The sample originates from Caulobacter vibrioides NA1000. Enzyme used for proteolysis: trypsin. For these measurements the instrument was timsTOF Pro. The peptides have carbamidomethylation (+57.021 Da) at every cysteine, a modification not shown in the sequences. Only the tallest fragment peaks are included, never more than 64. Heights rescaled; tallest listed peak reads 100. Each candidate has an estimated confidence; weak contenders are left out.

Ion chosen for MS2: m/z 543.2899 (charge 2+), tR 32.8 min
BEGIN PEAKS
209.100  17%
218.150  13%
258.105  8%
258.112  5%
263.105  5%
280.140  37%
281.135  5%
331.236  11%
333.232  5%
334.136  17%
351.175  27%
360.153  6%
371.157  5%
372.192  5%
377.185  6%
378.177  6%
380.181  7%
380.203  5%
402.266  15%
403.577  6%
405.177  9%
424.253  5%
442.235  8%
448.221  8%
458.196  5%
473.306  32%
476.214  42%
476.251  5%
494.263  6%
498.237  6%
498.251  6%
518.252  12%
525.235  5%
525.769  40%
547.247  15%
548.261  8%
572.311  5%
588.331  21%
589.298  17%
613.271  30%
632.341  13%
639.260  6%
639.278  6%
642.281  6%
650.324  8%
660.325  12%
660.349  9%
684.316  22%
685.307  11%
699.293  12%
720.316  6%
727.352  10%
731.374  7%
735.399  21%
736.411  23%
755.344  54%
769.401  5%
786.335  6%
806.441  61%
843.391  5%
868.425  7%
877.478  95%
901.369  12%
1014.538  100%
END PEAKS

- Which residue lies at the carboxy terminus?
  Lysine, symbol K.

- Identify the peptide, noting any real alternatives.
  1. AHAAFDAALAK (confidence 0.99)

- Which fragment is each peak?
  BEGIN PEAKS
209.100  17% b2
218.150  13% y2
258.105  8% ?
258.112  5% ?
263.105  5% ?
280.140  37% b3
281.135  5% ?
331.236  11% y3
333.232  5% ?
334.136  17% AFD internal
351.175  27% b4
360.153  6% ?
371.157  5% ?
372.192  5% ?
377.185  6% ?
378.177  6% b8++
380.181  7% ?
380.203  5% ?
402.266  15% y4
403.577  6% ?
405.177  9% AAFD internal
424.253  5% ?
442.235  8% ?
448.221  8% ?
458.196  5% ?
473.306  32% y5
476.214  42% ?
476.251  5% ?
494.263  6% ?
498.237  6% ?
498.251  6% b5
518.252  12% ?
525.235  5% ?
525.769  40% ?
547.247  15% ?
548.261  8% ?
572.311  5% ?
588.331  21% y6
589.298  17% ?
613.271  30% b6
632.341  13% ?
639.260  6% ?
639.278  6% ?
642.281  6% ?
650.324  8% ?
660.325  12% ?
660.349  9% ?
684.316  22% b7
685.307  11% ?
699.293  12% ?
720.316  6% ?
727.352  10% a8
731.374  7% ?
735.399  21% y7
736.411  23% ?
755.344  54% b8
769.401  5% ?
786.335  6% ?
806.441  61% y8
843.391  5% ?
868.425  7% b9
877.478  95% y9
901.369  12% ?
1014.538  100% y10
END PEAKS

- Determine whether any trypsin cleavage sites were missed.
  Zero.